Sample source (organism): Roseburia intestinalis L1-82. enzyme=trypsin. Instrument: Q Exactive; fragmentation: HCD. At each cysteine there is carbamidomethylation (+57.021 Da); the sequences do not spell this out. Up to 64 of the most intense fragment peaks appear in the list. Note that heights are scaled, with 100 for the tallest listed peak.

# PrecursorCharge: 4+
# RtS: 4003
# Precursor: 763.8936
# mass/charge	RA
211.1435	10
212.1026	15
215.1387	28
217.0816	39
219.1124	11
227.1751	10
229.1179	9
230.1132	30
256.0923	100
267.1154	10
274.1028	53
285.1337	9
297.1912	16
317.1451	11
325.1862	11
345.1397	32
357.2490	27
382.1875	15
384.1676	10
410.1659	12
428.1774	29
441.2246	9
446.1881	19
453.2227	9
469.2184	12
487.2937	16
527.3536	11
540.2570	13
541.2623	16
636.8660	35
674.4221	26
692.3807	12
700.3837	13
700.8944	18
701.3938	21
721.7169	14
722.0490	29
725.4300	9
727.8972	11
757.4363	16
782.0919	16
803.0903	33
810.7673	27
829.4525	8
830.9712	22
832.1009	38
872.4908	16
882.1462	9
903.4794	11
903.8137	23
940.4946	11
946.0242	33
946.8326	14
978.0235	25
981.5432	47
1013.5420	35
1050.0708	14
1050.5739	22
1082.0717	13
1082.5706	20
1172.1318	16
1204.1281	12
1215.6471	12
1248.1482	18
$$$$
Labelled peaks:
- 212.1026: TGA-18 internal
- 215.1387: TI internal
- 217.0816: b2
- 219.1124: AF internal
- 229.1179: VE internal
- 230.1132: TGA internal
- 256.0923: b3-18
- 274.1028: b3
- 285.1337: FH internal
- 317.1451: a4
- 345.1397: b4
- 382.1875: PFH internal
- 428.1774: b5-18
- 446.1881: b5
- 453.2227: PFHA internal
- 469.2184: SPFH internal
- 487.2937: y8^2
- 541.2623: b6-18
- 636.8660: y11^2
- 692.3807: y12-17^2
- 700.8944: y12^2
- 701.3938: y12^2+i
- 721.7169: y18^3
- 722.0490: y18^3+i
- 757.4363: y13^2
- 803.0903: y20^3
- 830.9712: y14^2
- 832.1009: y21^3
- 903.4794: y23^3
- 903.8137: y23^3+i
- 946.0242: y16-64^2
- 978.0235: y16^2
- 981.5432: y17-64^2
- 1013.5420: y17^2
- 1050.0708: y18-64^2
- 1050.5739: y18-64^2+i
- 1082.0717: y18^2
- 1082.5706: y18^2+i
- 1172.1318: y20-64^2
- 1204.1281: y20^2
Assignment: DTGATISPFHAFM[Oxidation]FLQGLETLSLRVER - almost certain
PTMs: oxidation on M13
Calculated mass: 3051.5488 Da
Share of listed intensity explained: 74%
Bond coverage: 14 of 26
Protein's organism: Roseburia intestinalis
Observed mass: 3051.545 Da